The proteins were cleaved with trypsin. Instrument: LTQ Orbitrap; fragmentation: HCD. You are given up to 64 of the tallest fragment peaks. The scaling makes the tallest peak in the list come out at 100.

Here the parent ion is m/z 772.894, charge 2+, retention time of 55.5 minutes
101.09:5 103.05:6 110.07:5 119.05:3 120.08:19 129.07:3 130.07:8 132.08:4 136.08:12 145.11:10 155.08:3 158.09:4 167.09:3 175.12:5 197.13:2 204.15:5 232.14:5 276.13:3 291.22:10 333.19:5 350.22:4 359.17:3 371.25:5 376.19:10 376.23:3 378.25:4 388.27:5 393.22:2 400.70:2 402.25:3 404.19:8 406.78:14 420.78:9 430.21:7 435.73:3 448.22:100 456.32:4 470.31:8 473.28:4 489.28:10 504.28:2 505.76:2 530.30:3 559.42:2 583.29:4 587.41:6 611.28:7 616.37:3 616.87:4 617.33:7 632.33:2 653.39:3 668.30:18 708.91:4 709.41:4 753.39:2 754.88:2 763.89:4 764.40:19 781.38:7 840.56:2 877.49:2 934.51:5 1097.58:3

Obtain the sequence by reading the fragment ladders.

The precursor ion (m/z 772.894, charge 2+) has a neutral mass of 1543.773 Da.

y ladder as read from the C-terminus, with water plus a proton (19.018) as the base:
y1 175.12: +156.10 = R
y3 376.19: +201.07 = a gap, perhaps N + S
y4 489.28: +113.09 = L/I
y5 617.33: +128.05 = Q
y6 764.40: +147.07 = F
y7 877.49: +113.09 = L/I
y8 934.51: +57.02 = G
y9 1097.58: +163.07 = Y
From the last y ion to the whole peptide (MH+): 447.20 = an unread stretch

Reading from the N-terminal end, the b series starts at a proton (1.007):
b1 232.14: +231.13 = S with the terminal +144.10
b2 333.19: +101.05 = T
b3 448.22: +115.03 = D
b4 611.28: +163.06 = Y
b5 668.30: +57.02 = G
b6 781.38: +113.08 = L/I

So far the sequence reads [+144.1021]-STDYGLFQL[gap 201.07]R, with masses in place of the unread parts. L is written for L/I.

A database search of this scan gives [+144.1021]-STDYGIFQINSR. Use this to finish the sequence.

NS weighs 201.075, for the gap of 201.07.
Calculated mass 1543.775 Da; observed 1543.773 Da.

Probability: 0.99
What each peak is:
- y1, 175.12
- y3, 376.19
- y4, 489.28
- y5, 617.33
- y6, 764.40
- y7, 877.49
- y8, 934.51
- y9, 1097.58
- b1, 232.14
- b2, 333.19
- b3, 448.22
- b4, 611.28
- b5, 668.30
- b6, 781.38
- y1-NH3, 158.09
- y3-NH3, 359.17
- b3-H2O, 430.21
- a1, 204.15
- a4, 583.29
- a6, 753.39
- precursor-H2O++, 763.89
- int(FQ), 276.13
- Imm-F, 120.08
- Imm-Y, 136.08
- whole tag, 145.11